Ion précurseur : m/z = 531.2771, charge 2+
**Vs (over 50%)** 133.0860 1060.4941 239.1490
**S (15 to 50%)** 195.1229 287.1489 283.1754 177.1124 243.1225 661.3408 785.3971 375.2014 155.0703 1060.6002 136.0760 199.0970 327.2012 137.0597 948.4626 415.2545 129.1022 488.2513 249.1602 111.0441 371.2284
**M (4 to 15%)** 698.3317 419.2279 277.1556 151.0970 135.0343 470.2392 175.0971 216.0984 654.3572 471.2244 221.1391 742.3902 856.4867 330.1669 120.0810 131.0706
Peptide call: IYMNLASHI (0.90)
Modified residues: none | Molecular formula: C48H76N12O13S | Monoisotopic mass: 1060.5376 Da | Share of listed intensity explained: 11% | Backbone bonds with an ion: 3 of 8 | From protein: Transcriptional repressor p66-beta (GATAD2B, Q8WXI9) | Species: Homo sapiens | Order not fixed by the main ion series: N4-I9
Annotated peaks:
- 654.3572: y6
- 785.3971: y7
- 948.4626: y8
- 277.1556: b2
- 249.1602: a2
- 136.0760: imm Y

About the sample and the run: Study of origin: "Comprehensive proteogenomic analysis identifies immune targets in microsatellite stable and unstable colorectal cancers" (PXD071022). Species of origin: Homo sapiens. Conditions of this sample: material: primary tumor tissue (colon); clinical group: mucinous adenocarcinoma; extract: HLA class I peptides (W6/32 immunoprecipitation). No digest: the peptides were measured without adding a protease. The instrument was Orbitrap Ascend.